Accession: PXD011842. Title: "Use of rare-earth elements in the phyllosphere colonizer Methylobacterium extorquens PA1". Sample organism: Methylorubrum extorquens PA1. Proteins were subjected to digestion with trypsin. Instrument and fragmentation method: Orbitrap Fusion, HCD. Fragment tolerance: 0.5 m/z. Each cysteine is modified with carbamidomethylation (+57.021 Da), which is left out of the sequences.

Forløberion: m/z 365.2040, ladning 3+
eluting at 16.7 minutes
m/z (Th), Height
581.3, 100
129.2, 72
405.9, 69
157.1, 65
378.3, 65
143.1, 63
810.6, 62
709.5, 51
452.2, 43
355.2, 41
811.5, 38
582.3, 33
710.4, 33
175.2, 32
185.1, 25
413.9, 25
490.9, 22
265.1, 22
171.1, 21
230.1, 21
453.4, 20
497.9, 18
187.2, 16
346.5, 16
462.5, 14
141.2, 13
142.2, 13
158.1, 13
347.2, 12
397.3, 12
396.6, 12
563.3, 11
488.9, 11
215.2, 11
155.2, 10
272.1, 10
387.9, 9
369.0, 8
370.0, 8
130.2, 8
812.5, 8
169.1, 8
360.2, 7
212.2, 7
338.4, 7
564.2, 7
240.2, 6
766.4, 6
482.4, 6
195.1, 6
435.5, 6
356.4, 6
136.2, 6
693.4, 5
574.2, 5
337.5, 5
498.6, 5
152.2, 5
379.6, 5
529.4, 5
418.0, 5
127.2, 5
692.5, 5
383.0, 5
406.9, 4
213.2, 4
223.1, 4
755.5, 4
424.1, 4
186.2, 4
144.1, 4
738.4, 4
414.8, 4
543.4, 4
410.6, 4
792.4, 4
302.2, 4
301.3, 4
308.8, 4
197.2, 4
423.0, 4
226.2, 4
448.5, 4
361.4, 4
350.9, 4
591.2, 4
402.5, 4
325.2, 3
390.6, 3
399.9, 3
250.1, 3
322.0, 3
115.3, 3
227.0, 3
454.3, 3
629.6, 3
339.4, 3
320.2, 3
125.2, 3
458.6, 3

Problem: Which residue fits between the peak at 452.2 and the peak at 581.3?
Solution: That is a gap of 129.1, so it matches glutamate (E) (residue mass 129.0).

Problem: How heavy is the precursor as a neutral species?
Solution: The neutral mass is 1092.590 Da, from (m/z − 1.00728) × 3.

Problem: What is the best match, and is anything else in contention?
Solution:
1) VALTKENYR (confidence 99%)

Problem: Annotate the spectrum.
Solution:
y(4) 581.3
y(6)++ 405.9
y(1)-H2O 157.1
a(2) 143.1
y(6) 810.6
y(5) 709.5
y(3) 452.2
y(5)++ 355.2
y(6) iso1 811.5
y(4) iso1 582.3
y(1) 175.2
b(2) 171.1
y(8)++ 497.9
y(7)++ 462.5
y(4)-H2O 563.3
y(8)-H2O++ 488.9

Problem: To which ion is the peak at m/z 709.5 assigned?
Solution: m/z: 709.5 | Ion: y(5) | Description: the last 5 residues (KENYR), charge 1+

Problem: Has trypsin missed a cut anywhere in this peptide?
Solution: 1, namely after K5.

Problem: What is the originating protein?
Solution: Homospermidine synthase (KEC54_11670, A0AAX3WKM8), residues 69 to 77; number of other genes with the same peptide: 2.